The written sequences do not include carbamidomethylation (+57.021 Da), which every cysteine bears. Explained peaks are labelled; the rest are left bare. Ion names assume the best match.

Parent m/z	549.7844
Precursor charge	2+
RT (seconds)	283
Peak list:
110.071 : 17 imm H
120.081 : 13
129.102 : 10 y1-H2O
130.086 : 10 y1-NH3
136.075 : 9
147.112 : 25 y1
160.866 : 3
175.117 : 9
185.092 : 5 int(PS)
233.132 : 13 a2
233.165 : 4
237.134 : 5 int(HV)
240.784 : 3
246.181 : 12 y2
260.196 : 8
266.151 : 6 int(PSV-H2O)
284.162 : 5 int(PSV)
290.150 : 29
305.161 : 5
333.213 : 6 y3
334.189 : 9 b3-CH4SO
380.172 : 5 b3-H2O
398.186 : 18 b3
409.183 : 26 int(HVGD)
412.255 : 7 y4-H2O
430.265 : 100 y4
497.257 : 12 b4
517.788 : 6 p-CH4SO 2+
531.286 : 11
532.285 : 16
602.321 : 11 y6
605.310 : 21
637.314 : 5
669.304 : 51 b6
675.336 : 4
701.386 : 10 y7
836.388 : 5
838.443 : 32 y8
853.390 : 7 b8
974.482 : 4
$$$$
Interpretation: M[Oxidation]LHVGDPSVK
P(correct): 0.99
Modifications: oxidation on M1 | Theoretical neutral mass: 1097.5539 Da | Mass error: +0.3 ppm | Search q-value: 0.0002 | Measured neutral mass: 1097.554 Da | Stretches of unproven order: M1-L2, G5-D6

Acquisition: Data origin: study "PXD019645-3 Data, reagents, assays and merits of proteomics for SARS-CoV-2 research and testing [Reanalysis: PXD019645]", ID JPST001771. Sample details: material: cells. Proteolytic enzyme: trypsin. What were the spectra measured on? Orbitrap Fusion Lumos.